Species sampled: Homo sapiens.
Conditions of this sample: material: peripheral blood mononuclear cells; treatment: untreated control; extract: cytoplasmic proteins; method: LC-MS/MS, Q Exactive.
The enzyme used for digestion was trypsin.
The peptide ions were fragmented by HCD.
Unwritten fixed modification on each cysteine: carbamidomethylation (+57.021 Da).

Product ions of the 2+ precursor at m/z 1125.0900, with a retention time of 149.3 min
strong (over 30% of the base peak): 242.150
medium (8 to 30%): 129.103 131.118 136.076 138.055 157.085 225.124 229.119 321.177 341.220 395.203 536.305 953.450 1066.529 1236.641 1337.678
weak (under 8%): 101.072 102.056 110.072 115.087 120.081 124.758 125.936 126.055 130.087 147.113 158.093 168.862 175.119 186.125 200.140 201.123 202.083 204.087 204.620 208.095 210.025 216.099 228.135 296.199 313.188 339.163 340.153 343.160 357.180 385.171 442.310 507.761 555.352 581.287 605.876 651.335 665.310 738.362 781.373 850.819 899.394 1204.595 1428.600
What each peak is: 147.113 y1 +K | 321.177 y3 +SS | 536.305 y5 +SK | 651.335 y6 +D | 738.362 y7 +S | 953.450 y9 +SQ | 1066.529 y10 +L | 1236.641 y12 +GL | 1337.678 y13 +T | 242.150 b2 +LQ | 341.220 b3 +V | 129.103 y1-18 | 130.087 y1-17 | 225.124 b2-17 | 200.140 int QV-28 | 201.123 int VT | 216.099 int SQ | 228.135 int QV | 229.119 int VE | 343.160 int LDN | 357.180 int QVE | 101.072 imm(Q) | 102.056 imm(E)
Match: LQVELDNVTGLLSQSDSKSSK picked at isotope +1 (prob. 0.90)
Chemical formula: C94H162N26O37 | Bonds covered: 11 of 20 | Protein's organism: Homo sapiens | Observed mass: 2248.165 Da (M+1 peak)